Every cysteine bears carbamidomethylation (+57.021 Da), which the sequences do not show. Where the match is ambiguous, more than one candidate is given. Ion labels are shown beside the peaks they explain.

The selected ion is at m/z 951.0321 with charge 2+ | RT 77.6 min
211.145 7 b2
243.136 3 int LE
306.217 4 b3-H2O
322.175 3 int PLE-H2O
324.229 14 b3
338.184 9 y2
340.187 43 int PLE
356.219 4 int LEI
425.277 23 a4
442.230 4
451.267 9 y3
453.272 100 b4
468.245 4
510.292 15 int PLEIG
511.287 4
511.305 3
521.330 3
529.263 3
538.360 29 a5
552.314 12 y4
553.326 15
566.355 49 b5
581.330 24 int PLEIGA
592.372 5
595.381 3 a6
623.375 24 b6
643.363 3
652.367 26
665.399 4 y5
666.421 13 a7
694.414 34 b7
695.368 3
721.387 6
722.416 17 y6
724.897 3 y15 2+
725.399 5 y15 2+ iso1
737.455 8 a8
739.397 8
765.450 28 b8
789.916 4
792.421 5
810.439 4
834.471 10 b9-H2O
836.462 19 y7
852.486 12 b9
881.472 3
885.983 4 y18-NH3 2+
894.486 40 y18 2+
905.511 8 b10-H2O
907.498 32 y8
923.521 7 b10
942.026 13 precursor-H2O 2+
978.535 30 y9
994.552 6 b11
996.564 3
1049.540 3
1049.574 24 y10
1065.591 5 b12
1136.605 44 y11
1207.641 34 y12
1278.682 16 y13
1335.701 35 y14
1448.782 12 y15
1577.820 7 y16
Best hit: IPLEIGAASAAANGLTLYR
Conf.: 99%
Modifications: none
Neutral mass: 1900.050 Da
Order taken from the database: Y18-R19

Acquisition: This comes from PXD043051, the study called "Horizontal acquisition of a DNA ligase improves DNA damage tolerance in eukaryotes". This sample is of Adineta vaga origin. Conditions of this sample: material: whole animal soluble protein extract. Protein digestion was performed with trypsin. Acquisition instrument: timsTOF Pro.